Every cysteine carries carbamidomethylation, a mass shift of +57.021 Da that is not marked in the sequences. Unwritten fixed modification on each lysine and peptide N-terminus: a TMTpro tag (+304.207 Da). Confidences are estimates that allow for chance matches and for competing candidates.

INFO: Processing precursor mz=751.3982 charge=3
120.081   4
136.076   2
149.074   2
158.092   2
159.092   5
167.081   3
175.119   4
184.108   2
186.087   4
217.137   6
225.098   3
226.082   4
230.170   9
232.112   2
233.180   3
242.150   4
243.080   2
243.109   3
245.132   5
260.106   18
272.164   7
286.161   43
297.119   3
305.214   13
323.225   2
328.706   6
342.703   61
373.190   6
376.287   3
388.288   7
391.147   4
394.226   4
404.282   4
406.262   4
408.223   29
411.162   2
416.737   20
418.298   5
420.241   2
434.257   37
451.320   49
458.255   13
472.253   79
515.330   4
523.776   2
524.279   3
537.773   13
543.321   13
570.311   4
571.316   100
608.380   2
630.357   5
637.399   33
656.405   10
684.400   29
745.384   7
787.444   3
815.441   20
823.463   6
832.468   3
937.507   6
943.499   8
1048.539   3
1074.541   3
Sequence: EHIMQMLQNADWK
Est. probability: 0.99
Also possible: none
PTMs: only the fixed ones
Molecular formula: C87[13C]14H160N22[15N]4O27S2
Theoretical neutral mass: 2251.1739 Da
Precursor mass error: -0.5 ppm
Matched intensity: 81%
Backbone bonds with an ion: 10 of 12
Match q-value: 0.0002
Precursor neutral mass: 2251.173 Da
Marked peaks:
158.092: internal NA-CO
159.092: immonium W
186.087: internal NA
217.137: internal IM-CO
232.112: internal MQ-CO
242.150: internal LQ
243.109: internal QN
245.132: internal IM
260.106: internal MQ
286.161: b2²⁺
305.214: whole tag
342.703: b3²⁺
373.190: internal IMQ
391.147: internal MQM
406.262: a1
408.223: b4²⁺
434.257: b1
451.320: y1
472.253: b5²⁺
524.279: y6-H2O²⁺
537.773: b6²⁺
543.321: a2
571.316: b2
637.399: y2
656.405: a3
684.400: b3
787.444: a4
815.441: b4
823.463: y4
937.507: y5
943.499: b5
1048.539: y6-NH3
1074.541: b6

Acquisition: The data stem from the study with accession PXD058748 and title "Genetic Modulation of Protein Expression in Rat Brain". The material is from Rattus norvegicus. Sample conditions: material: whole brain. The digesting enzyme was trypsin. The instrument in this experiment was Orbitrap Fusion; ions were fragmented by HCD.